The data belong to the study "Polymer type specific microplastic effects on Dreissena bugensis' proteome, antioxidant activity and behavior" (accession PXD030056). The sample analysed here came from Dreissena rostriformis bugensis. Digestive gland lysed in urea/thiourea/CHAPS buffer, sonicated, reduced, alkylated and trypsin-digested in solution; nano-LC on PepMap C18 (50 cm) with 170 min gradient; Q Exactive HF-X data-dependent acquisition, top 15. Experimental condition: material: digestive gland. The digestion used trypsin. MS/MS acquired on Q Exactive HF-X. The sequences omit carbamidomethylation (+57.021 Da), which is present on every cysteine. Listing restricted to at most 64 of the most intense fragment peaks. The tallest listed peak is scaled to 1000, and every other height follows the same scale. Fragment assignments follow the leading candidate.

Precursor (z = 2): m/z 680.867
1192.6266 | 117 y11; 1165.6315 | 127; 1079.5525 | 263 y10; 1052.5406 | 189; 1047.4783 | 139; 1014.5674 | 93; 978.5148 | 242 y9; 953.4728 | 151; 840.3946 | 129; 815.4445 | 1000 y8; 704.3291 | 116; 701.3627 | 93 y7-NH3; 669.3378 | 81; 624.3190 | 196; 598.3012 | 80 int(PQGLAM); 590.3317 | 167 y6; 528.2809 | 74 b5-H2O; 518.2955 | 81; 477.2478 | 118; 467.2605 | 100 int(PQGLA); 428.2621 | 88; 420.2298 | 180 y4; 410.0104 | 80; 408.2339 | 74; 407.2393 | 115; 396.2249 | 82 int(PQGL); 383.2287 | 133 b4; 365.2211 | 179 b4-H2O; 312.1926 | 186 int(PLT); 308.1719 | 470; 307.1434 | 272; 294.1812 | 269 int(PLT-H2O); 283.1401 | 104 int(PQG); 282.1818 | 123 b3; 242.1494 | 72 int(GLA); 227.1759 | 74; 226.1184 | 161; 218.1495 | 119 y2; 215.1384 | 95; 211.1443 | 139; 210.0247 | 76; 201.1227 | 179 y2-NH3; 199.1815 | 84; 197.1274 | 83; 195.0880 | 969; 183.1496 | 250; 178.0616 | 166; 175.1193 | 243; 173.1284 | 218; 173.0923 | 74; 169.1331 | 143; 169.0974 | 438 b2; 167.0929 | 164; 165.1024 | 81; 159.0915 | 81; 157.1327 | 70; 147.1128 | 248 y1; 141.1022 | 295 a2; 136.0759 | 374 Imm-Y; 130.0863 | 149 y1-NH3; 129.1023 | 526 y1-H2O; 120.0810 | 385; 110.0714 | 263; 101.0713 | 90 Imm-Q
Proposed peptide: APLTYPQGLAMAK, 99%
Modified residues: none
Formula: C62H101N15O17S
Monoisotopic mass: 1359.7221 Da
Explained intensity: 48%
Backbone bonds with an ion: 8 of 12
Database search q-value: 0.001
Protein match: Ras-related C3 botulinum toxin substrate 1 (DPMN_035436, A0A9D4MBW9)
Residues: 135-147
Order not fixed by the main ion series: A1-P2, P6-Q7, G8-L9, A10-M11